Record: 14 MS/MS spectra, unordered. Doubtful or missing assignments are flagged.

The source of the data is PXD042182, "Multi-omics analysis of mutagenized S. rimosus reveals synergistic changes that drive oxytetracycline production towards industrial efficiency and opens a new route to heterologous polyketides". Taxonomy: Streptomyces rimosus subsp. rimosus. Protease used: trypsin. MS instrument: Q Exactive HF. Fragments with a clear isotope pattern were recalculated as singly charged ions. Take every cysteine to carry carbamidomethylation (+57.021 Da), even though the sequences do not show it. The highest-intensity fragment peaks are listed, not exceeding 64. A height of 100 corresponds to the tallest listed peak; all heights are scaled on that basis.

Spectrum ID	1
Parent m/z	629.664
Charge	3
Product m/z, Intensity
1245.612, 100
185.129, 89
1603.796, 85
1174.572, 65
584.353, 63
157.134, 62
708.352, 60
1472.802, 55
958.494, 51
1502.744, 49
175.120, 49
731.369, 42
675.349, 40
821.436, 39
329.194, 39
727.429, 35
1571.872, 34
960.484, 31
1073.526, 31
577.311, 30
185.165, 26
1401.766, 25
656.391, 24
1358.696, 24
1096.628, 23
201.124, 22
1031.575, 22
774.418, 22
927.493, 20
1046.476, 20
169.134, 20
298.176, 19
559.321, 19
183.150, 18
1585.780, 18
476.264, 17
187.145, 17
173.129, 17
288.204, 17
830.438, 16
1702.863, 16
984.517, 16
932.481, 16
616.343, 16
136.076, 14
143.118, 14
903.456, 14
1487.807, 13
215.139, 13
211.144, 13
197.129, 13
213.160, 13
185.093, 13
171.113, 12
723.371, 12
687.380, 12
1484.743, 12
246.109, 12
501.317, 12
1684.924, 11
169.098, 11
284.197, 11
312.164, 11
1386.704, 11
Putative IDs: {"IAVTGSIATDHLMTFPGR": 0.99}
Ion assignments:
1245.612: y11
185.129: b2
1603.796: y15
1174.572: y10
157.134: a2
708.352: y6
958.494: y8
1502.744: y14
175.120: y1
821.436: y7
329.194: y3
1073.526: y9
577.311: y5
1358.696: y12
201.124: int. VT
1585.780: y15-H2O
476.264: y4
173.129: int. VT-CO
1702.863: y16
143.118: int. AV-CO
171.113: int. AV
723.371: y13 2+
1484.743: y14-H2O
246.109: int. TGS
284.197: b3
312.164: y3-NH3

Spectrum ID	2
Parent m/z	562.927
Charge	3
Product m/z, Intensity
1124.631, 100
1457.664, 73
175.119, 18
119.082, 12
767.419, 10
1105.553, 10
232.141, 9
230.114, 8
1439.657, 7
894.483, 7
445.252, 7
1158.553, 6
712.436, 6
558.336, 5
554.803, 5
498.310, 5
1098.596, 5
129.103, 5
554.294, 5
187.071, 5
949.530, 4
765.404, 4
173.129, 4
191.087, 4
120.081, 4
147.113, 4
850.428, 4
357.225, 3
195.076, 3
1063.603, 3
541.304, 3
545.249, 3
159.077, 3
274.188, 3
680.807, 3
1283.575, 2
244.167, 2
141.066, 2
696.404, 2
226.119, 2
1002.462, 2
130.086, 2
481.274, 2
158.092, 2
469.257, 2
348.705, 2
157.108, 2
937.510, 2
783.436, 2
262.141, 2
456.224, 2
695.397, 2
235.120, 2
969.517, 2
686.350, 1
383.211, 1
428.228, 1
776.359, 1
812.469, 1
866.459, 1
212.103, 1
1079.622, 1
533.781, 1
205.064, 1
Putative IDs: {"TQPSDRPESSTGPGDR": 0.90}
Ion assignments:
1457.664: y14
175.119: y1
230.114: b2
1439.657: y14-H2O
1158.553: y11
680.807: y13 2+
158.092: y1-NH3
157.108: y1-H2O
456.224: int. PSDR
776.359: y8
212.103: b2-H2O

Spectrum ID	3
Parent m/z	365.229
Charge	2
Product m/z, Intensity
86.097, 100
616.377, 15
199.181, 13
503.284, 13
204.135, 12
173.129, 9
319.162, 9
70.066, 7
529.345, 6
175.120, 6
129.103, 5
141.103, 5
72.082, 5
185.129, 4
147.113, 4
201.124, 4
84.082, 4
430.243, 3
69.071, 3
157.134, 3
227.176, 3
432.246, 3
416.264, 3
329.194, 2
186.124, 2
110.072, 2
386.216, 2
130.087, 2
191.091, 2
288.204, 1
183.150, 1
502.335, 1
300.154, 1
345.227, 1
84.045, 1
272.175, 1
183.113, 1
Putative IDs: {"ILALDGK": 0.95}
Ion assignments:
86.097: immonium L/I
199.181: a2
503.284: y5
204.135: y2
319.162: y3
129.103: y1-H2O
185.129: int. LA
147.113: y1
84.082: immonium K-NH3
157.134: int. LA-CO
227.176: b2
432.246: y4
186.124: y2-H2O
130.087: y1-NH3
300.154: int. ALD

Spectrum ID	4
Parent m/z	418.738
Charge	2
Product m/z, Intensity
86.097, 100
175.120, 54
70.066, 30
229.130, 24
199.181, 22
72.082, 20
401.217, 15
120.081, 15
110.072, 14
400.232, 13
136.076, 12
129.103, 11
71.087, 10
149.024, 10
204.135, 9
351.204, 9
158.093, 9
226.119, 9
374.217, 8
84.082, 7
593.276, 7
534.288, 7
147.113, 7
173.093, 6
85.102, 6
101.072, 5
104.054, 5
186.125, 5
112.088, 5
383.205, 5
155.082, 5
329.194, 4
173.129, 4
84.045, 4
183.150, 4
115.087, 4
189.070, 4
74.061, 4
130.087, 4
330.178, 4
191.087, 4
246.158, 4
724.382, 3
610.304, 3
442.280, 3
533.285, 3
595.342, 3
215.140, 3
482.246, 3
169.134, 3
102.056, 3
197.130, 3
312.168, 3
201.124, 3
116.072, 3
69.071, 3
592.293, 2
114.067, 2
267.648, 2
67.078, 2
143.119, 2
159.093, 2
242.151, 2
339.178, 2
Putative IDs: {"LIQMFGK": 0.90}
Ion assignments:
86.097: immonium L/I
199.181: a2
120.081: immonium F
129.103: y1-H2O
204.135: y2
351.204: y3
84.082: immonium K-NH3
593.276: y5-NH3
147.113: y1
101.072: immonium Q
104.054: immonium M
186.125: y2-H2O
84.045: immonium Q-NH3
130.087: y1-NH3
610.304: y5
482.246: y4

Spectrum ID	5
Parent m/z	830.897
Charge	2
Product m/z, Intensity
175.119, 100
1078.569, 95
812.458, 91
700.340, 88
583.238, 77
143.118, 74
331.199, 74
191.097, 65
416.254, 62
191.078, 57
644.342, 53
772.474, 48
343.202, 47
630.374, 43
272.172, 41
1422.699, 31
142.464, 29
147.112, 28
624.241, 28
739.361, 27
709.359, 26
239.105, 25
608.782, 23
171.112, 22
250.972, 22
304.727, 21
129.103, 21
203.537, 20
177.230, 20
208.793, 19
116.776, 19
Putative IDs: no peptide assigned

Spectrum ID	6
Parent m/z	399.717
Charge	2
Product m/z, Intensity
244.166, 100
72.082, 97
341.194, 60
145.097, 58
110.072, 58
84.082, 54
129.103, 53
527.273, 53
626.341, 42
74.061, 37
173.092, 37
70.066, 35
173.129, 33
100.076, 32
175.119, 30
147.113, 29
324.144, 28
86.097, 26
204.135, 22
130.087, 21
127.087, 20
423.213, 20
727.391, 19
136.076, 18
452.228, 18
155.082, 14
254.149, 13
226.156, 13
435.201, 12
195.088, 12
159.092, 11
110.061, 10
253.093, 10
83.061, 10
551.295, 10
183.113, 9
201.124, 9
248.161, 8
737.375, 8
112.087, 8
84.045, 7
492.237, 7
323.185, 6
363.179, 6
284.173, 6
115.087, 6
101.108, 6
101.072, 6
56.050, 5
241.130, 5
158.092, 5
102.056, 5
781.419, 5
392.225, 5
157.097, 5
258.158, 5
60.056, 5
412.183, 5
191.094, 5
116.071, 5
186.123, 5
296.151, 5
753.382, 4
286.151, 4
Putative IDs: {"ATVWHGK": 0.98}
Ion assignments:
244.166: a3
72.082: immonium V
341.194: y3
145.097: a2
110.072: immonium H
84.082: immonium K-NH3
129.103: y1-H2O
527.273: y4
626.341: y5
74.061: immonium T
173.092: b2
173.129: int. TV-CO
147.113: y1
324.144: int. WH
204.135: y2
130.087: y1-NH3
423.213: int. VWH
727.391: y6
155.082: b2-H2O
254.149: b3-H2O
195.088: int. HG
159.092: immonium W
183.113: int. TV-H2O
201.124: int. TV
323.185: y3-H2O
101.108: immonium K
186.123: y2-H2O
296.151: int. WH-CO

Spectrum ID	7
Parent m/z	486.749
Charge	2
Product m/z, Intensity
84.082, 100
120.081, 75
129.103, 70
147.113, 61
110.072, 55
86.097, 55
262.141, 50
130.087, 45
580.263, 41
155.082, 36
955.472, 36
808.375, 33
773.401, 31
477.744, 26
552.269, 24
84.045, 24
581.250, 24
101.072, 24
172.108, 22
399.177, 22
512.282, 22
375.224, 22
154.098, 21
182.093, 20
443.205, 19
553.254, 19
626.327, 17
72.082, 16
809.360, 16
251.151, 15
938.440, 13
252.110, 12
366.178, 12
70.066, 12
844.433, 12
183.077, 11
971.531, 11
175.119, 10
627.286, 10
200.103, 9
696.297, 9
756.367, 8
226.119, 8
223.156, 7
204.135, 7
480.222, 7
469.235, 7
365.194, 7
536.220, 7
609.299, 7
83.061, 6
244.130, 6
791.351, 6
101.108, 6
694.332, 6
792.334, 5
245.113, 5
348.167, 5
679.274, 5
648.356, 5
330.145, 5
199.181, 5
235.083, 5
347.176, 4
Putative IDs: unassigned

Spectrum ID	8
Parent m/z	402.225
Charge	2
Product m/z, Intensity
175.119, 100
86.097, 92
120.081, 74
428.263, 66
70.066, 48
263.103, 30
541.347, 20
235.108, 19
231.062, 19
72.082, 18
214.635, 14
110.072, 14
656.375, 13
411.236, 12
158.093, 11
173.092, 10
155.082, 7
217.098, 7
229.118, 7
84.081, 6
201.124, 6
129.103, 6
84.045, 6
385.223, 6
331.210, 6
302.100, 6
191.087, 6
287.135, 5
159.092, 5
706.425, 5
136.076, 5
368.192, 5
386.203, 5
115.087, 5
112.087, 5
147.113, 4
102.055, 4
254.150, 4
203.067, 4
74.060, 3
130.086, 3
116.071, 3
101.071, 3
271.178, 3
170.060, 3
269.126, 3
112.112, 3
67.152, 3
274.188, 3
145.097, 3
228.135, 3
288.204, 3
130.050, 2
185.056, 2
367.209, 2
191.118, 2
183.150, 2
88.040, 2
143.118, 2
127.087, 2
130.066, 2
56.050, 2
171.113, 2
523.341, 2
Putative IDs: {"FDLPGVR": 0.95}
Ion assignments:
175.119: y1
86.097: immonium L/I
120.081: immonium F
428.263: y4
70.066: immonium P
263.103: b2
541.347: y5
235.108: a2
72.082: immonium V
214.635: y4 2+
656.375: y6
411.236: y4-NH3
158.093: y1-NH3
155.082: int. PG
229.118: int. DL
201.124: int. DL-CO
331.210: y3
112.087: immonium R-NH3
254.150: int. PGV
271.178: y5 2+
274.188: y2
88.040: immonium D
127.087: int. PG-CO

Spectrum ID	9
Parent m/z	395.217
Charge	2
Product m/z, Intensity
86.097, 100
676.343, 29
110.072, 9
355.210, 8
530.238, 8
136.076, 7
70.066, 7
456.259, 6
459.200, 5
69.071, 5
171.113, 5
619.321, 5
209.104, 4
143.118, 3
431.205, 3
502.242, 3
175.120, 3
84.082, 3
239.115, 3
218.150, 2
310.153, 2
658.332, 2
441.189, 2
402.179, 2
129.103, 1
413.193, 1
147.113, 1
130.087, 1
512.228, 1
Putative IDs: {"IGYTHAK": 0.95}
Ion assignments:
86.097: immonium L/I
676.343: y6
110.072: immonium H
355.210: y3
136.076: immonium Y
456.259: y4
459.200: int. GYTH
171.113: b2
619.321: y5
209.104: int. HA
143.118: a2
84.082: immonium K-NH3
239.115: int. TH
218.150: y2
310.153: int. THA
658.332: y6-H2O
402.179: int. YTH
129.103: y1-H2O
147.113: y1
130.087: y1-NH3

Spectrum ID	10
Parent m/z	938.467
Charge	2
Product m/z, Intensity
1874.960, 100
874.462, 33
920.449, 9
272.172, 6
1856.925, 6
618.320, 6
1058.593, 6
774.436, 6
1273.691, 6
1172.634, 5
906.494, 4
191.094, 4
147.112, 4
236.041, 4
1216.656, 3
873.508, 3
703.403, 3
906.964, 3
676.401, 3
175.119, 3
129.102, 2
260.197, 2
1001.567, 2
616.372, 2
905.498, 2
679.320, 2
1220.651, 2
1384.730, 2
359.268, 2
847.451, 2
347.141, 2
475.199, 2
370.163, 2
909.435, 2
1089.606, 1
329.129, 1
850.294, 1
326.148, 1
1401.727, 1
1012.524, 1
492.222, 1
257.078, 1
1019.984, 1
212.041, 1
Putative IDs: no confident match

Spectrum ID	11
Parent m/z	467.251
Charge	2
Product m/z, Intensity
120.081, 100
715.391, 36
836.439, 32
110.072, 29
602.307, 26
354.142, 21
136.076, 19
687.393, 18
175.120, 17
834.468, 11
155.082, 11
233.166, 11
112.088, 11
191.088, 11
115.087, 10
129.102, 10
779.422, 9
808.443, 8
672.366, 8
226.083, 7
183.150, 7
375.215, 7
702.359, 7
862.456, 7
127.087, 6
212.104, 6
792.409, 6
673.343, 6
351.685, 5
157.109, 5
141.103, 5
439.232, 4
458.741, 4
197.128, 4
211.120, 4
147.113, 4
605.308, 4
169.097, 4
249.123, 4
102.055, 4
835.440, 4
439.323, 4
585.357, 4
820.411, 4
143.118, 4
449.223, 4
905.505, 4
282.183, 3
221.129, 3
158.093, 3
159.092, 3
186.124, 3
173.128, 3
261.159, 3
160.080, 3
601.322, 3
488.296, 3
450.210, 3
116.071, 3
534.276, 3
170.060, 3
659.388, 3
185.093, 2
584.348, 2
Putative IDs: no reliable match

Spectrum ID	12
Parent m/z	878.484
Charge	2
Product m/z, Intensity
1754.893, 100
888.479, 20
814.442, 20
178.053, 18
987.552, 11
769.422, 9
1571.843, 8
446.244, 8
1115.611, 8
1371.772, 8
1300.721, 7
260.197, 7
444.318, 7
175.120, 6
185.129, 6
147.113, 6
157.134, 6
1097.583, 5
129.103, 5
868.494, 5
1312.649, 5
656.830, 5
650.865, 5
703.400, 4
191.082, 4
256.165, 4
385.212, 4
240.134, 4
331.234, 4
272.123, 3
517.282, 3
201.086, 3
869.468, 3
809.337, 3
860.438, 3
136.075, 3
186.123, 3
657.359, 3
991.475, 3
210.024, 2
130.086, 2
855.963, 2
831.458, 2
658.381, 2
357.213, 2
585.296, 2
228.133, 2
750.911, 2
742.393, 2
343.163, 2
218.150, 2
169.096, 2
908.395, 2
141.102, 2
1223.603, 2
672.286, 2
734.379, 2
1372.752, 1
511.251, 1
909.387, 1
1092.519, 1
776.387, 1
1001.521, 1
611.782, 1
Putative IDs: no confident match

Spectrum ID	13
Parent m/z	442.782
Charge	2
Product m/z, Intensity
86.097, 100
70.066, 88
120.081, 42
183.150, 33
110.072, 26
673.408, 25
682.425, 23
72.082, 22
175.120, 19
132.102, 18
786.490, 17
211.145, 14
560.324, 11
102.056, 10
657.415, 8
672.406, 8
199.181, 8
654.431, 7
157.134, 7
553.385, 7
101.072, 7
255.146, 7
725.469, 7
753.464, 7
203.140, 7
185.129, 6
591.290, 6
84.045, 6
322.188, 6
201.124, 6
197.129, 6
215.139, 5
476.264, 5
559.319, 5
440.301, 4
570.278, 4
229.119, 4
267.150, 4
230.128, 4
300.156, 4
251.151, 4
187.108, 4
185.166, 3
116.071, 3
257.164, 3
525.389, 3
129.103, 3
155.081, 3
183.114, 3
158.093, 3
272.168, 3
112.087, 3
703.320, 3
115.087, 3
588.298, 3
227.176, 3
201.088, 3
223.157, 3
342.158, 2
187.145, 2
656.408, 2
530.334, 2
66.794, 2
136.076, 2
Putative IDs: {"RLLGLEAI": 0.45}
Ion assignments:
86.097: immonium L/I
682.425: b6
132.102: y1
102.056: immonium E
654.431: a6
553.385: b5
725.469: a7
753.464: b7
203.140: y2
185.129: y2-H2O
84.045: immonium E-H2O
440.301: b4
300.156: int. GLE
525.389: a5
112.087: immonium R-NH3

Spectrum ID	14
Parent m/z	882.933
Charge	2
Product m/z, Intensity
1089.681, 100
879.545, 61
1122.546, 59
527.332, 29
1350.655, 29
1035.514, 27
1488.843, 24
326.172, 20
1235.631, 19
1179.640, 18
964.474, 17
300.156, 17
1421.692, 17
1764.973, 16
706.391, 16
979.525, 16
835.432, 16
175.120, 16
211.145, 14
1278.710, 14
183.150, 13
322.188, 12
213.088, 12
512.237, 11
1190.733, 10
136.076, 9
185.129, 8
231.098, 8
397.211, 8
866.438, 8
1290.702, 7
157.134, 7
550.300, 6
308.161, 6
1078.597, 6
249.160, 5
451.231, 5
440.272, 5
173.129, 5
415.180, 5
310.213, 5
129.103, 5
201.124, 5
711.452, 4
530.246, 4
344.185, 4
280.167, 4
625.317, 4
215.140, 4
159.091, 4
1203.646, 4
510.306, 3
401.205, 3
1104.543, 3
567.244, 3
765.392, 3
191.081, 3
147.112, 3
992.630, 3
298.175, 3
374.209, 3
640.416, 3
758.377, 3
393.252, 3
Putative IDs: {"AVETGAQDHRAVEPER": 0.35}
Ion assignments:
1235.631: b12
300.156: b3
175.120: y1
512.237: y4-H2O
401.205: b4